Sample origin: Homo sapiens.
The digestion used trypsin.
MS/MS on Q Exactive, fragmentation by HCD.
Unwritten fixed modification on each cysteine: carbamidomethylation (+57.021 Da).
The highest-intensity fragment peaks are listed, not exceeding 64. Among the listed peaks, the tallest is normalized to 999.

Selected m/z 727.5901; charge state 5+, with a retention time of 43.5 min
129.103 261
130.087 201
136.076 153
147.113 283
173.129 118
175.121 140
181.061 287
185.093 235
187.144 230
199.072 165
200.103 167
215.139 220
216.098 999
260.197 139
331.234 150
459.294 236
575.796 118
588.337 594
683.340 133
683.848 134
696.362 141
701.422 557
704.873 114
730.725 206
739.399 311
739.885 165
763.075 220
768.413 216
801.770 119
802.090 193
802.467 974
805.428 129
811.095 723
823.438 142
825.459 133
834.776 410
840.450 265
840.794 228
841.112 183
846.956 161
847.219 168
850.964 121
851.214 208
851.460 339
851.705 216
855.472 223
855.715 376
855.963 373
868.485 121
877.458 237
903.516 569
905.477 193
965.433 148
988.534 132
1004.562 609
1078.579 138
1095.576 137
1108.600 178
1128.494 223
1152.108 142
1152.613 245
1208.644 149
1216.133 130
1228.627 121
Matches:
1) SQLEEGREVLSHLQAQRVELQAQTTTLEQAIK | 99%
Mods: none
Formula: C154H261N47O54
Calculated mass: 3632.9122 Da
Intensity explained: 57%
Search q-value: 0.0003
Protein: Filensin (BFSP1, Q12934)
Taxon: Homo sapiens
Fragment assignments: y1-H2O = 129.103, y1-NH3 = 130.087, y1 = 147.113, int(TL-CO) = 187.144, b2-NH3 = 199.072, int(QA) = 200.103, int(TL) = 215.139, b2 = 216.098, y2 = 260.197, y3 = 331.234, y4 = 459.294, y5 = 588.337, b12^2 = 683.340, y6 = 701.422, b13^2 = 739.885, b20^3 = 768.413, y7 = 802.467, b21^3 = 811.095, b22^3 = 834.776, b23^3 = 877.458, y8 = 903.516, y9 = 1004.562, y19^2 = 1078.579, b19^2 = 1095.576, b20^2 = 1152.108, b20^2 13C = 1152.613, b21^2 = 1216.133, b11 = 1228.627